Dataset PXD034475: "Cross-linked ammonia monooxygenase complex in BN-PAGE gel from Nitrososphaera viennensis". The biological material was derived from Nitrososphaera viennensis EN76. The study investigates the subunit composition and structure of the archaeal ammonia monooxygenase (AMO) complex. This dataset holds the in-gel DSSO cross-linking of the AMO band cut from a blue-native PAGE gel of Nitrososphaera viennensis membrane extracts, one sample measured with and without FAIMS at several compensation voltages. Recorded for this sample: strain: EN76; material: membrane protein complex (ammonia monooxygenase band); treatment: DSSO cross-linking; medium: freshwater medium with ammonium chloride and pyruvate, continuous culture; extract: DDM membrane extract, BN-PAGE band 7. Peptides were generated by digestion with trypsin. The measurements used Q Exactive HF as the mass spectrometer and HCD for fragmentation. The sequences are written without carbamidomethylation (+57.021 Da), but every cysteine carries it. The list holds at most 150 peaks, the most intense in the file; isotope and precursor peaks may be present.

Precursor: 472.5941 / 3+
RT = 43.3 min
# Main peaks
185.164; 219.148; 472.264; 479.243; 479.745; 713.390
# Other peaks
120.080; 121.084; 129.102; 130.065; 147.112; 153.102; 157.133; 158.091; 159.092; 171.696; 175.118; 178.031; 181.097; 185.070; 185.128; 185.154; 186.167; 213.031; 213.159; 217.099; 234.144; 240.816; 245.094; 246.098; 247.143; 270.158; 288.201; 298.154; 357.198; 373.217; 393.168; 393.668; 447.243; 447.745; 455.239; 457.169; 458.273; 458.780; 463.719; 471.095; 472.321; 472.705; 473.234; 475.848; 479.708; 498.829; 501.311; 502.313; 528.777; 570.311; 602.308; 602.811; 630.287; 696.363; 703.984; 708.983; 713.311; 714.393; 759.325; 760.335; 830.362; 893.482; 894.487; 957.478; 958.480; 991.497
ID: IVFVPM(ox)PDKPTR
Confidence in the match: 99%
Modified residues: oxidation on M6; Elemental formula: C65H106N16O17S; Monoisotopic mass: 1414.7643 Da; Precursor error: -2.7 ppm; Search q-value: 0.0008; Protein: AAA family ATPase, CDC48 subfamily protein (cdc48-6, A0A060HU21); Location: 613-624; Precursor neutral mass: 1414.760 Da; Residues whose order the peaks leave open: I1-V2, P5-M6, P7-D8, P10-T11
Interpreted peaks:
| m/z | ion |
|---|---|
| 479.24 | y8++ |
| 185.16 | a2 |
| 713.39 | y6 |
| 479.75 | y8++ isotope |
| 219.15 | int VF-CO |
| 245.09 | int PM(ox) |
| 957.48 | y8 |
| 120.08 | imm F |
| 213.16 | b2 |
| 175.12 | y1 |
| 501.31 | y4 |
| 893.48 | y8-CH4SO |
| 447.24 | y8-CH4SO++ |
| 528.78 | y9++ |
| 247.14 | int VF |
| 714.39 | y6 isotope |
| 602.31 | y10++ |
| 958.48 | y8 isotope |
| 357.20 | y6++ |
| 602.81 | y10++ isotope |
| 373.22 | y3 |
| 570.31 | y10-CH4SO++ |
| 447.75 | y8-CH4SO++ isotope |
| 894.49 | y8-CH4SO isotope |
| 158.09 | y1-NH3 |
| 186.17 | a2 isotope |
| 217.10 | int PM(ox)-CO |
| 696.36 | y6-NH3 |
| 502.31 | y4 isotope |
| 121.08 | imm F isotope |
| 246.10 | int PM(ox) isotope |